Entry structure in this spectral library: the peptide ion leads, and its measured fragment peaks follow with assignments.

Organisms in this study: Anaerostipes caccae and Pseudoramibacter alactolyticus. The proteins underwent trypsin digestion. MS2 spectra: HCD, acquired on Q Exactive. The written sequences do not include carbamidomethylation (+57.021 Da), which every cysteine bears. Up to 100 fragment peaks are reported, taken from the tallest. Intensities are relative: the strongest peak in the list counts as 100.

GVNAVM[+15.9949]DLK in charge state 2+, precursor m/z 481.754
69.071 2
70.066 30
71.453 2
72.081 57 Imm-V
84.045 10
84.081 23 Imm-K-NH3
86.097 76 Imm-L/I
87.056 18 Imm-N
88.040 9 Imm-D
97.027 2
97.065 3
100.475 2
101.071 5
101.601 3
102.055 12
104.053 7 Imm-M
110.072 13
120.081 27
125.059 2
126.847 3
127.087 4
129.066 3
129.102 100 a2
130.086 11 y1-NH3
136.076 10
139.075 4
141.066 4
143.118 5 AV-CO internal
145.098 3
147.113 16 y1
152.620 3
157.097 19 b2
158.092 10 NA-CO internal
166.086 3
171.112 4 AV internal
175.119 9
186.088 7 NA internal
187.144 4
196.169 3
197.129 3
201.124 7
211.181 4
226.117 3
227.103 3
249.095 3
260.197 11 y2
271.140 7 b3
285.157 5 VNA internal
290.145 3
330.180 6
375.224 3 y3
431.717 5
476.554 3
516.237 13
522.257 7 y4
557.326 7 y5-CH4SO
573.694 3
615.310 3
621.323 10 y5
692.364 6 y6
702.349 4
738.921 4
742.405 9 y7-CH4SO
762.379 5
765.355 4
806.418 12
849.412 5
977.287 3
Probability: 99%

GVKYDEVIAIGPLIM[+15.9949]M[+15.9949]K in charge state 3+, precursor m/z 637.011
133.042 10
136.075 49 Imm-Y
136.084 9
141.102 14
143.118 19
147.113 26 y1
155.081 23
157.097 15 b2
157.133 35
171.113 24
173.128 17
175.547 12
181.132 12
183.150 16
185.128 25
187.107 12
197.129 17
199.180 13
201.123 42
203.103 12
211.144 20
215.139 19
222.094 11
227.104 13
245.076 11
246.128 15
258.147 19
268.167 22 b3-NH3
294.145 14 y2
296.268 13
308.570 18
319.902 13
341.187 16
377.184 19 y3-CH4SO
382.707 32 y6++
441.184 23 y3
529.226 16
554.269 29 y4
601.333 18
617.286 17
635.305 30
682.392 18
692.321 19 b6
700.409 29 y6-CH4SO
715.409 24
748.409 37
749.401 20
757.440 22
764.402 46 y6
791.393 100 b7
796.420 21
805.412 30
821.428 48 y7
859.456 21
870.512 25 y8-CH4SO
904.480 23 b8
975.521 49 b9
1172.029 19
Probability: 99%